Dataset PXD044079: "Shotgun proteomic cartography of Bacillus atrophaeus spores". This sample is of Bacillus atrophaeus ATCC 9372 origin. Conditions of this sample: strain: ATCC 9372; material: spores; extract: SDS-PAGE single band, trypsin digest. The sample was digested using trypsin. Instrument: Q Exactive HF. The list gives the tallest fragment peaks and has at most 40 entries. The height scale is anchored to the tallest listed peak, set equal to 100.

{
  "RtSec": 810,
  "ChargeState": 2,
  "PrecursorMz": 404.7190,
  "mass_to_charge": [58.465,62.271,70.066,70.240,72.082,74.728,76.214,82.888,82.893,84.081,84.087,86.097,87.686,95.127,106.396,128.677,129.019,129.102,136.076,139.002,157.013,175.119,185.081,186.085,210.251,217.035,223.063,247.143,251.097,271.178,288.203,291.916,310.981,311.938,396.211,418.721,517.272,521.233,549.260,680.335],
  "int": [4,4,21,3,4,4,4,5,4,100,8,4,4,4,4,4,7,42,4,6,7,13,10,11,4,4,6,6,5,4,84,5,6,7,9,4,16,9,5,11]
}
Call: AYQTGLR (prob. 80%); else anything else (prob. 20%)
Neutral mass: 807.423 Da
Explained peaks:
imm(L/I)	86.097
imm(Y)	136.076
y1	175.119
y2-NH3	271.178
y2	288.203
precursor-NH3^2	396.211
b5	521.233